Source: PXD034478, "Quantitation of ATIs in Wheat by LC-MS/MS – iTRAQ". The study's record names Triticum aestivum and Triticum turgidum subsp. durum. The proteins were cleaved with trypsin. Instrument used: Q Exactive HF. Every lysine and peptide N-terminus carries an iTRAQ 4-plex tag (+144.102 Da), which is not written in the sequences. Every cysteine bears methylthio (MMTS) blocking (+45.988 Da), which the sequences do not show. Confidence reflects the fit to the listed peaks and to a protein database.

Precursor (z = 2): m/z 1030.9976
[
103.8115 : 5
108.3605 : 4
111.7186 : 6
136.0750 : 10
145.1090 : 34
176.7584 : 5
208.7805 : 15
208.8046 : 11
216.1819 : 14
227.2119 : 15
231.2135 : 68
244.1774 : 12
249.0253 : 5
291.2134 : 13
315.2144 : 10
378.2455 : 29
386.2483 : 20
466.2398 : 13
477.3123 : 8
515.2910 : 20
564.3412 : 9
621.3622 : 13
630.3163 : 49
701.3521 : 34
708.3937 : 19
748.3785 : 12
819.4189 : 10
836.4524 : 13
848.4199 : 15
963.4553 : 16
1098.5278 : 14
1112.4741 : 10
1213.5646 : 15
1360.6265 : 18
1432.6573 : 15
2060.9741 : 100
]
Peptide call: VAAEDAFDCLQSGSVSK
Conf.: firm
Modifications: only the fixed ones
Elemental formula: C81[13C]6H141N21[15N]2O30S2
Precursor error: +0.4 ppm
Share of listed intensity explained: 72%
Stretches of unproven order: C9-L10
Fragment ions:
  291.2134 y1
  378.2455 y2
  477.3123 y3
  564.3412 y4
  621.3622 y5
  708.3937 y6
  836.4524 y7
  1098.5278 y9
  1213.5646 y10
  1360.6265 y11
  244.1774 b1
  315.2144 b2
  386.2483 b3
  515.2910 b4
  630.3163 b5
  701.3521 b6
  848.4199 b7
  963.4553 b8
  819.4189 y7-NH3
  216.1819 a1
  2060.9741 p
  145.1090 whole tag